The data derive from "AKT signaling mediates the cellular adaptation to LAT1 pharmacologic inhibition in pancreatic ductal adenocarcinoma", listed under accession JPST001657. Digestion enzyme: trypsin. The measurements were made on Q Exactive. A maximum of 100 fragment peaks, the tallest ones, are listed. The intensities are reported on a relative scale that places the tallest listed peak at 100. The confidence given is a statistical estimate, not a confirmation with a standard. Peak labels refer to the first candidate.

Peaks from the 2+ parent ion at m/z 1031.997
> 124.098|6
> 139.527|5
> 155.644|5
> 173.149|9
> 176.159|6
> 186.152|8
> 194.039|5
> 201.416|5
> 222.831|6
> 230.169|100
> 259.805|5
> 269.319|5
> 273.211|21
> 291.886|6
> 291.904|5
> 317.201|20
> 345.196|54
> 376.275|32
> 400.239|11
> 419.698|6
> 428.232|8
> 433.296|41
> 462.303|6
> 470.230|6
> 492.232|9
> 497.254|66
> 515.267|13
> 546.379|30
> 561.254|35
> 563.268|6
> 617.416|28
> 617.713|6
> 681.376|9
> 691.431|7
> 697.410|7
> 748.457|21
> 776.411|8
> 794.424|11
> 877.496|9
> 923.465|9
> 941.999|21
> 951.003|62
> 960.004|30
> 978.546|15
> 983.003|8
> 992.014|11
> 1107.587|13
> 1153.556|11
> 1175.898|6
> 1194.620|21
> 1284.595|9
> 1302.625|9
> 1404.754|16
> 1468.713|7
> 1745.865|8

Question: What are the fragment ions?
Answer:
* 230.17 = tag ion
* 317.20 = a1
* 345.20 = b1
* 376.28 = y1
* 428.23 = b2-CH4SO
* 433.30 = y2
* 492.23 = b2
* 546.38 = y3
* 561.25 = b3-H3PO4
* 617.42 = y4
* 748.46 = y5
* 877.50 = y6
* 978.55 = y7
* 983.00 = p-H3PO4(2+)
* 1107.59 = y8
* 1194.62 = y9
* 1404.75 = y11

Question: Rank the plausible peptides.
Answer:
- [+229.1629]-DM[+15.9949]S[+79.9663]PLSETEMALGK[+229.1629], probability 99%

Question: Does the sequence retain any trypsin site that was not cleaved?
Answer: No, none.

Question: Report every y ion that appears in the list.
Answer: y1, y2, y3, y4, y5, y6, y7, y8, y9 and y11.

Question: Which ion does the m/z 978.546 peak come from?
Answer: Assignment for m/z 978.546: y7, i.e. the last 7 residues (TEMALGK), charge 1+.

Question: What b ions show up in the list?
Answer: b1 and b2.